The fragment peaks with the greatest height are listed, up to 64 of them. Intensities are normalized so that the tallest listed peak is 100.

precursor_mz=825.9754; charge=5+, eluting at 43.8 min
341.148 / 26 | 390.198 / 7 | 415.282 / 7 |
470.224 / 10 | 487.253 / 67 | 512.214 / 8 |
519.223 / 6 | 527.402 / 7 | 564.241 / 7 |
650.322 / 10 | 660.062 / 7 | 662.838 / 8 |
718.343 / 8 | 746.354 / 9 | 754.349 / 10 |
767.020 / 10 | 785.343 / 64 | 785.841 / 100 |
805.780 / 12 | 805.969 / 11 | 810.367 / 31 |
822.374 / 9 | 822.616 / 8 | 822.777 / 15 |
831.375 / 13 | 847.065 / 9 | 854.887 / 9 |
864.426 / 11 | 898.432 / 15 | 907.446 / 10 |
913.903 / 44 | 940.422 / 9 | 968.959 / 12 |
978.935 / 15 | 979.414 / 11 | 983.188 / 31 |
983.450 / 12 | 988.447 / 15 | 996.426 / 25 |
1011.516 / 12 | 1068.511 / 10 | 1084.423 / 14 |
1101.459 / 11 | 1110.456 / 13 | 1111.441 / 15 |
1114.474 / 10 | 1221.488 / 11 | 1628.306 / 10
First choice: TPN[Deamidated]GPNIDKKEEDLEDKNNFGAEPPHQNGEC[Carbamidomethyl]YPNEK
Assignment confidence: moderate, 65%
Runners-up: TPNGPN[Deamidated]IDKKEEDLEDKNNFGAEPPHQNGEC[Carbamidomethyl]YPNEK [very weak, 15%]
The site of the modification is ambiguous.
Neutral mass: 4124.841 Da
Marked peaks, taking the likeliest candidate:
390.198 → y3
487.253 → y4
650.322 → y5
996.426 → y8
1110.456 → y9
785.343 → y13^2
913.903 → y16^2
1101.459 → y19^2
810.367 → b8
718.343 → b19^3
470.224 → y4-17
1221.488 → y10-17
564.241 → b6-18
1068.511 → b19-17^2
822.374 → precursor-18^5
341.148 → internal PNE
785.841 → y13^2 isotope

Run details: Sampled organism(s): Homo sapiens. The sample: material: cultured colon cancer cells; method: Q Exactive LC-MS/MS. Digestion was done with trypsin. Fragmented by HCD.